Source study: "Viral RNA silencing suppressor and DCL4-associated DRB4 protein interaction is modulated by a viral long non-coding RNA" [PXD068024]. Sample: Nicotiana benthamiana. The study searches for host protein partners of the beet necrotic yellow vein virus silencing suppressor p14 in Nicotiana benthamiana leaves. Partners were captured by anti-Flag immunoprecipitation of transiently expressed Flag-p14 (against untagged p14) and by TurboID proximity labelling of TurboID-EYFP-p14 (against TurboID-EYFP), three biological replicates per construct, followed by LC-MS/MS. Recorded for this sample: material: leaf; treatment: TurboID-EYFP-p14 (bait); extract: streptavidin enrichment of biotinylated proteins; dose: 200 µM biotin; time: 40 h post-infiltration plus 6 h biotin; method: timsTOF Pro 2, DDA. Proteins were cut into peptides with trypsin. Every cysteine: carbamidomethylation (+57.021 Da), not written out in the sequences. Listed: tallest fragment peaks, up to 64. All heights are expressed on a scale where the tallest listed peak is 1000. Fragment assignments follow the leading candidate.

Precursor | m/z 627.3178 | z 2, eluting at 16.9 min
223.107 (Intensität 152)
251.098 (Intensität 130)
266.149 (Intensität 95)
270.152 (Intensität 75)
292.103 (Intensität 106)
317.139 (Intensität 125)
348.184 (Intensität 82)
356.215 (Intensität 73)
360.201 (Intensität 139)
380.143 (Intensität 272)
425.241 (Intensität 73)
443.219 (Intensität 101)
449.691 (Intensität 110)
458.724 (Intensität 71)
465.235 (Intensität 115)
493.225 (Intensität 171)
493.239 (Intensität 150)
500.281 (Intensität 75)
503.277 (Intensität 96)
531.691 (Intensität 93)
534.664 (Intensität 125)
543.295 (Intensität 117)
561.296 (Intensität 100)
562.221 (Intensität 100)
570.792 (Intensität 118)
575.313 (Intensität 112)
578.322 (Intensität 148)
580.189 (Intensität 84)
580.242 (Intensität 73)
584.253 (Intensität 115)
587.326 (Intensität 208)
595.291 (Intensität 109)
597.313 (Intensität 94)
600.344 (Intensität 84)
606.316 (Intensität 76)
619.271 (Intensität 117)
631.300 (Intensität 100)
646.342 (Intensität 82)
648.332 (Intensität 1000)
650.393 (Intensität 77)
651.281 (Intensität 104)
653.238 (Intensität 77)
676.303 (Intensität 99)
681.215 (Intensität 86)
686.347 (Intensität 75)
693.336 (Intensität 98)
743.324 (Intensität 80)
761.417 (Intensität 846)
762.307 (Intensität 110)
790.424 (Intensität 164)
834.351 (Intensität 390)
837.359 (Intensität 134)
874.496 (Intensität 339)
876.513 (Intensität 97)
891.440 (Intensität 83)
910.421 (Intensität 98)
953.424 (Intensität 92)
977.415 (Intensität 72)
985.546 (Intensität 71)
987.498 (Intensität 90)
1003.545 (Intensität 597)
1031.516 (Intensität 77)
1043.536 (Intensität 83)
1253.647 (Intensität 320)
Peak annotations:
ion	m/z
a2	223.107
b2	251.098
internal ELL	356.215
b3	380.143
a4	465.235
b4	493.225
y5-H2O	543.295
y5	561.296
b5	606.316
y6-NH3	631.300
y6	648.332
b6	693.336
y7	761.417
y8	874.496
y9-H2O	985.546
y9	1003.545
Putative peptide: SYELLSQNATK
Certainty: 99%
Modifications: none; Formula: C54H88N14O20; Calculated monoisotopic mass: 1252.6299 Da; Mass error: -7.1 ppm; Share of listed intensity explained: 44%; Cleavages seen: 5 of 10; Observed mass: 1252.621 Da